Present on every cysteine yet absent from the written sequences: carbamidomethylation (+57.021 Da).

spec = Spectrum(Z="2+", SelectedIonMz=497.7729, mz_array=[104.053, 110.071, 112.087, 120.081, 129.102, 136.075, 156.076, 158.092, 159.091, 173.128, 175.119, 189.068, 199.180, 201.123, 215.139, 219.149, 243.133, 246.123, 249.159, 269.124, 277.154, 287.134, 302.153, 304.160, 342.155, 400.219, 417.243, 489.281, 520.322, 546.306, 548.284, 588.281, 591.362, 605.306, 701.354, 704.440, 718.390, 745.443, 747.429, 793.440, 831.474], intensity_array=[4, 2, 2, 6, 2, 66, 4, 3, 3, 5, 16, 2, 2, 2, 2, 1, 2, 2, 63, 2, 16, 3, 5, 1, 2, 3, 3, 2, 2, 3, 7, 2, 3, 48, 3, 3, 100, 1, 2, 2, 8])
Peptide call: YIIGMLER
Confidence: secure
Explained intensity: 87% | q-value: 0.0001 | Protein: DnaJ homolog subfamily C member 13 (DNAJC13, O75165) | Organism: Homo sapiens
Matched peaks: 175.12: y1, 304.16: y2, 417.24: y3, 548.28: y4, 605.31: y5, 718.39: y6, 831.47: y7, 277.15: b2, 158.09: y1-NH3, 287.13: y2-NH3, 400.22: y3-NH3, 588.28: y5-NH3, 249.16: a2, 189.07: GM internal, 215.14: LE-CO internal, 243.13: LE internal, 302.15: IGM internal, 104.05: immonium M, 112.09: immonium R-NH3, 136.08: immonium Y

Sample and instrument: The biological source of the sample is Homo sapiens. Recorded for this sample: strain: peripheral blood mononuclear cells; material: whole cell lysate; extract: affinity pull-down on immobilised UNC0965 (biotinylated UNC0638). Enzymatic digestion was performed using trypsin. MS/MS acquired on Q Exactive. Multiply charged fragments may be listed at their singly charged m/z, since the data were charge-deconvoluted.